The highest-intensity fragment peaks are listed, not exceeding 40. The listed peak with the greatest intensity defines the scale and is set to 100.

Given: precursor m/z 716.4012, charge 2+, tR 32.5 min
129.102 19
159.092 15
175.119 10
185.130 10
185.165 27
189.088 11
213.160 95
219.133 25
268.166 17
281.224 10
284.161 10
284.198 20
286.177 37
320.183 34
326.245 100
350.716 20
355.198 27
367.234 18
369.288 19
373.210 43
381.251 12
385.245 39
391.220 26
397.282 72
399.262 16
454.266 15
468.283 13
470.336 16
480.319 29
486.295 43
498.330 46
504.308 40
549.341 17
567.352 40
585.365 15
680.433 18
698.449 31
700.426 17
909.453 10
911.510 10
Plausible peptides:
- VFWALDANLARR - 0.60
- another sequence or form - 0.40
Assignments: 350.716 (y6(2+)), 700.426 (y6), 159.092 (immonium W), 911.510 (y8-17), 175.119 (y1)

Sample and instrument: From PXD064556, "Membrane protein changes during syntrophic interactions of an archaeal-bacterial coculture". Species in the dataset: Nitratidesulfovibrio vulgaris str. Hildenborough and Methanococcus maripaludis S2. Sample conditions: treatment: monoculture; material: whole cells; medium: CCMA medium, anaerobic, 37 °C; time: stationary phase. The proteins underwent trypsin digestion. Fragmentation: HCD; instrument: Orbitrap Exploris 480.